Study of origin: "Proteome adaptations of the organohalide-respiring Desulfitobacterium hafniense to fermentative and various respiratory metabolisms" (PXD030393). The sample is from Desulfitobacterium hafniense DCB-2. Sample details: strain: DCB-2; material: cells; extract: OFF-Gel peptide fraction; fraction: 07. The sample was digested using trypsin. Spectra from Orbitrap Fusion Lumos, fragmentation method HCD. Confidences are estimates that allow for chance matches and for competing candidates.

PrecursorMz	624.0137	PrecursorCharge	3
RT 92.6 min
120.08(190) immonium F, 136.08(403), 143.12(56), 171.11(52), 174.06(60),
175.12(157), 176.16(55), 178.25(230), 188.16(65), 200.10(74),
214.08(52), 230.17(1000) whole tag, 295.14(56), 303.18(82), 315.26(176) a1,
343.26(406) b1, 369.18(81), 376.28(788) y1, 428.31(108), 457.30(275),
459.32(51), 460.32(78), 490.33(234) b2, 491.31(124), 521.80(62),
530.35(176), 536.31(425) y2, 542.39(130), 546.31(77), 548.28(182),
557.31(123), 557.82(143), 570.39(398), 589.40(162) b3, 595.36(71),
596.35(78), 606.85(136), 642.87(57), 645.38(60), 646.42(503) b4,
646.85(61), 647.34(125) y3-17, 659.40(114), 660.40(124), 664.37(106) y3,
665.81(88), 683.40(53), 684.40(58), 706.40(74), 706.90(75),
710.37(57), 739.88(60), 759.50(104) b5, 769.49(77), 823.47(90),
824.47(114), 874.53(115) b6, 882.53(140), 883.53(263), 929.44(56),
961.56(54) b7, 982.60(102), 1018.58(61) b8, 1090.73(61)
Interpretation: (tmt)-IFVGIDSGSTQC(cam)K(tmt) (prob. 0.99)
Formula: C76[13C]8H138N18[15N]2O25S; Precursor error: +6.5 ppm; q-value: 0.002; Protein: CoA-substrate-specific enzyme activase (Dhaf_3911, B8FSD8); Location: 4-16; Organism: Desulfitobacterium hafniense; Observed mass: 1869.019 Da